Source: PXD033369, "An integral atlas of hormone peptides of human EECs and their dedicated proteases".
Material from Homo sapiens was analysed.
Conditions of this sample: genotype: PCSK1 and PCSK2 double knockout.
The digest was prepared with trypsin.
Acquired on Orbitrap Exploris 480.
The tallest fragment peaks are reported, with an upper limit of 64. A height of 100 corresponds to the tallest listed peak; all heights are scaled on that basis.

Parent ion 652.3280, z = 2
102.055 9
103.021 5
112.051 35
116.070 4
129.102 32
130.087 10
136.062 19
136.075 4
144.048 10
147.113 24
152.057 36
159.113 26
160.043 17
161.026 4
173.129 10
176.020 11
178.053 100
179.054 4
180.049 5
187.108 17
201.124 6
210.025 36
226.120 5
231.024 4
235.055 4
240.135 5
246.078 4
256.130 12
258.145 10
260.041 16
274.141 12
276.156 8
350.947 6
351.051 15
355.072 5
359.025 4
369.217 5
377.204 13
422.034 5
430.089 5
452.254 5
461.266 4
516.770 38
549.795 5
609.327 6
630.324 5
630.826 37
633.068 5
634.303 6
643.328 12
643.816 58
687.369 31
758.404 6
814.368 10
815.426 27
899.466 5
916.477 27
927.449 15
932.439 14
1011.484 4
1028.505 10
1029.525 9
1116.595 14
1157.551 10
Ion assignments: y_1 (147.113), y_2 (276.156), y_3 (377.204), y_8(2+) (452.254), y_9(2+) (516.770), b_7 (814.368), b_8 (927.449), b_9 (1028.505), b_10 (1157.551), y_1-17 (130.087), y_2-18 (258.145), b_9-17 (1011.484), a_1 (129.102), p-18(2+) (643.328), p-17(2+) (643.816), imm(E) (102.055)
Peptide: [Carbamyl]-LDEREAGITEK
Chance of being right: 0.85
Alternatives: n/a
Modified residues: carbamylation on the N-terminus
Formula: C53H90N16O22
Precursor mass error: -0.1 ppm
Share of listed intensity explained: 29%
Protein match: Triosephosphate isomerase (TPI1, P60174)
Protein positions: 132-142
Measured neutral mass: 1302.641 Da
Residues the ladder does not order: L1-D2, R4-G7